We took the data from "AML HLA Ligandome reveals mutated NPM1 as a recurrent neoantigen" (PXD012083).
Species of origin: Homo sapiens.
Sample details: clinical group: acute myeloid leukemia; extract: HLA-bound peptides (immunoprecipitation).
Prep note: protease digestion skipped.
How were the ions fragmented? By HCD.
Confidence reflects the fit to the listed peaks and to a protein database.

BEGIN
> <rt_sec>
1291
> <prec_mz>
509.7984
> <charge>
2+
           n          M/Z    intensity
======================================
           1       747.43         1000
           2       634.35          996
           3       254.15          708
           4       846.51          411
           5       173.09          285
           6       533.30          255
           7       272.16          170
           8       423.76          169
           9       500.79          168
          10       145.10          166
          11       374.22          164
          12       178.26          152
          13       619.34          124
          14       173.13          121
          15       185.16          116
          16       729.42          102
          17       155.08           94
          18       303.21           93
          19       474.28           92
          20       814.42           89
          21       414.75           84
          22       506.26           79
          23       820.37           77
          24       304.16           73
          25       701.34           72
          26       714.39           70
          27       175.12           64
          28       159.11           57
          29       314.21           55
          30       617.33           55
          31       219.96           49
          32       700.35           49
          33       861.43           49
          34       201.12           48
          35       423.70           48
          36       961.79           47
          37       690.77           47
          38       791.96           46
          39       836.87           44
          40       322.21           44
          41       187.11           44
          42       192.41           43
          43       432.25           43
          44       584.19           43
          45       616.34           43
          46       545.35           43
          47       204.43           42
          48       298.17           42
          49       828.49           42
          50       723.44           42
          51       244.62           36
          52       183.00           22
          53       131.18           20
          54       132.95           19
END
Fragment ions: a2 = 145.10; b2-H2O = 155.08; b2 = 173.09; internal-TV-CO = 173.13; y1 = 175.12; internal-TV = 201.12; b3-H2O = 254.15; b3 = 272.16; y2 = 303.21; internal-TVI = 314.21; y6(2+) = 374.22; y7-H2O(2+) = 414.75; y7(2+) = 423.76; y3 = 432.25; y8(2+) = 474.28; precursor-H2O(2+) = 500.79; y4 = 533.30; y5-H2O = 616.34; y5-NH3 = 617.33; y5 = 634.35; y6-H2O = 729.42; y6 = 747.43; y7-H2O = 828.49; y7 = 846.51
Leading candidate: ATVITTEKR - 0.65; else ATVLTTERK - 0.35
More than one sequence is compatible with the scan.
Neutral mass: 1017.582 Da